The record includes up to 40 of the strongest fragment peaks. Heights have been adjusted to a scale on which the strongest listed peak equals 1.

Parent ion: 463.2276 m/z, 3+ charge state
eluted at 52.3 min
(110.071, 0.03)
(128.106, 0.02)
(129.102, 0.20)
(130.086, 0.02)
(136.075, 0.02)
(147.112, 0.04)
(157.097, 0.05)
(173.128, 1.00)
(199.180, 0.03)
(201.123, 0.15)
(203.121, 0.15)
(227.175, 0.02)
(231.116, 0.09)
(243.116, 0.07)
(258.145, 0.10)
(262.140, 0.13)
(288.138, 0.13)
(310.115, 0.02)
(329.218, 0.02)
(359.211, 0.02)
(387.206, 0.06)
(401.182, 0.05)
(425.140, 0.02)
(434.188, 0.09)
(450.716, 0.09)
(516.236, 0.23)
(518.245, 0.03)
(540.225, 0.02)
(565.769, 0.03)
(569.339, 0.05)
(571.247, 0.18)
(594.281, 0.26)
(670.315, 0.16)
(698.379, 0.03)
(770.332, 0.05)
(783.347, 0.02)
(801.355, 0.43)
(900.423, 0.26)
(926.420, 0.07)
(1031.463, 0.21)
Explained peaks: {"147.112": "y1", "262.140": "y2", "434.188": "y4", "571.247": "y5", "670.315": "y6", "801.355": "y7", "401.182": "y7++", "900.423": "y8", "450.716": "y8++", "1031.463": "y9", "516.236": "y9++", "565.769": "y10++", "594.281": "y11++", "201.123": "b2", "258.145": "b3", "129.102": "y1-H2O", "130.086": "y1-NH3", "783.347": "y7-H2O", "173.128": "a2", "157.097": "internal GV", "203.121": "internal VM-CO", "231.116": "internal VM", "288.138": "internal GVM", "310.115": "internal HGD", "387.206": "internal GVMV", "425.140": "internal HGDD", "110.071": "immonium H"}
Peptide call: SLGVMVMVHGDDK, confident
Elemental formula: C58H98N16O19S2 | Monoisotopic mass: 1386.6636 Da | Cleavages seen: 10 of 12 | Observed mass: 1386.661 Da | Order not fixed by the main ion series: S1-L2, G10-D11

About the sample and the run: Species listed for the study: Yarrowia lipolytica and Rhodotorula toruloides. Experimental condition: strain: IFO0880; material: cells; method: label-free data-dependent acquisition, Orbitrap Fusion Lumos. Proteins were subjected to digestion with trypsin. Method used for fragmentation: HCD.